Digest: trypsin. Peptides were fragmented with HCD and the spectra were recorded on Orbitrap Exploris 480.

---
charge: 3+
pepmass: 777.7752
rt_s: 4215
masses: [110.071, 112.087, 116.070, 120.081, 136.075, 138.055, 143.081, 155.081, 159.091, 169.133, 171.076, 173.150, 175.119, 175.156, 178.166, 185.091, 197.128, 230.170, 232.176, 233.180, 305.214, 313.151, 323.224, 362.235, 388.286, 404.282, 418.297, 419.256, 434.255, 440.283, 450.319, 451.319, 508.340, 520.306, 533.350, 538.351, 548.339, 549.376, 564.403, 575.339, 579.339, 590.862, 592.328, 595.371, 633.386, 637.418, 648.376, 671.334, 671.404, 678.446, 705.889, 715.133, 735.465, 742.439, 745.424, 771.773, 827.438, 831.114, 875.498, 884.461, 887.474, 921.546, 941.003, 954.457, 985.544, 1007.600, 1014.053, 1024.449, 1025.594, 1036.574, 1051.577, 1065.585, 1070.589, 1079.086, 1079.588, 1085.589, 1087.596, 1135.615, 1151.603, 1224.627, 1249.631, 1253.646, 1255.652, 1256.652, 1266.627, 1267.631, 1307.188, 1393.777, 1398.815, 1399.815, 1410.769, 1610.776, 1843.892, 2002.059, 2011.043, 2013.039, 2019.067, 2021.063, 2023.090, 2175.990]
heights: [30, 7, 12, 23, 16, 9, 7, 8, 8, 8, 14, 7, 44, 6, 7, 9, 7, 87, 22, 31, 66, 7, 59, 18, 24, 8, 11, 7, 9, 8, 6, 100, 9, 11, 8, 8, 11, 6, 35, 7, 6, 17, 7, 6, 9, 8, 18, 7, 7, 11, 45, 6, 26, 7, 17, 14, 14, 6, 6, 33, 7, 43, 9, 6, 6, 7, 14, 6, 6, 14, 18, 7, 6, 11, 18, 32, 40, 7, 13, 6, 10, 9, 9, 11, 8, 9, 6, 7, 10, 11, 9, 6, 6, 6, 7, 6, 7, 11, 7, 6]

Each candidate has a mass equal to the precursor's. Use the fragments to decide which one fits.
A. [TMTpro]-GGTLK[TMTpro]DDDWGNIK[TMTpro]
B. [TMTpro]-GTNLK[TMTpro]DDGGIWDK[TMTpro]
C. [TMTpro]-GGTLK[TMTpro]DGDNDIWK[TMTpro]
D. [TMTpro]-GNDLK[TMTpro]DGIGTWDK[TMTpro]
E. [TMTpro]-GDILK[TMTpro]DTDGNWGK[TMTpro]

It's A: [TMTpro]-GGTLK[TMTpro]DDDWGNIK[TMTpro].

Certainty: near certain, 99%
Peak assignments:
451.32  y1+
305.21  whole tag
705.89  b8++
921.55  y5+
564.40  y2+
884.46  b11++
735.47  y4+
648.38  b7++
362.24  b1+
590.86  b6++
771.77  precursor-H2O+++
827.44  b10++
1036.57  y6+
1151.60  y7+
678.45  y3+
520.31  b3+
1267.63  y8+ 13C
1410.77  b8+
633.39  b4+
941.00  b12++
1266.63  y8+
159.09  imm. W
533.35  b5++
419.26  b2+
985.54  y12++